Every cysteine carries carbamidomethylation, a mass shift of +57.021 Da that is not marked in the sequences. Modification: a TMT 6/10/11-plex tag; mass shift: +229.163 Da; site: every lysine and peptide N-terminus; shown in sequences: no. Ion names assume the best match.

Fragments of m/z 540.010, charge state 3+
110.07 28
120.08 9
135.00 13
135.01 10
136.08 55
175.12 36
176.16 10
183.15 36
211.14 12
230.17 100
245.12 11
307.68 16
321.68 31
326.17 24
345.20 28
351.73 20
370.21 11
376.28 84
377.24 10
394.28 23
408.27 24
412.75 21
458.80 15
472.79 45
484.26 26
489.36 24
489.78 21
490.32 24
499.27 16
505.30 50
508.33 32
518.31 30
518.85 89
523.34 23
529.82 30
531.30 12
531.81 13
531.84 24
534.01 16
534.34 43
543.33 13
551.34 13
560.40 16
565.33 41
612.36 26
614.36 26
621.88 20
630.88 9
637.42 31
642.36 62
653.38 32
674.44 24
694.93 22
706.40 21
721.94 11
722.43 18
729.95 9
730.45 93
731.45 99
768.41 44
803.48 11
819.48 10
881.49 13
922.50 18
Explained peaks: {"376.28": "y1 +K", "489.36": "y2 +I", "560.40": "y3 +A", "674.44": "y4 +N", "803.48": "y5 +E", "637.42": "y7++ +KI", "345.20": "b1 +D", "351.73": "b2++ +K", "408.27": "b3++ +I", "472.79": "b4++ +E", "529.82": "b5++ +N", "565.33": "b6++ +A", "621.88": "b7++ +I", "534.01": "parent-H2O+++", "534.34": "parent-NH3+++", "230.17": "whole tag"}
Match: DKIENAIK
How sure: almost certain, 99%
Matched intensity: 30%
Organism: Oceanidesulfovibrio marinus

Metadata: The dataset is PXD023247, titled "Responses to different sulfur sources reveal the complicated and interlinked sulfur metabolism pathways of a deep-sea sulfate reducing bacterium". Sample: Oceanidesulfovibrio marinus. Conditions of this sample: run type: fraction series; strain: CS1; material: cells. Enzyme: trypsin. Spectra from Q Exactive Plus, fragmentation method HCD.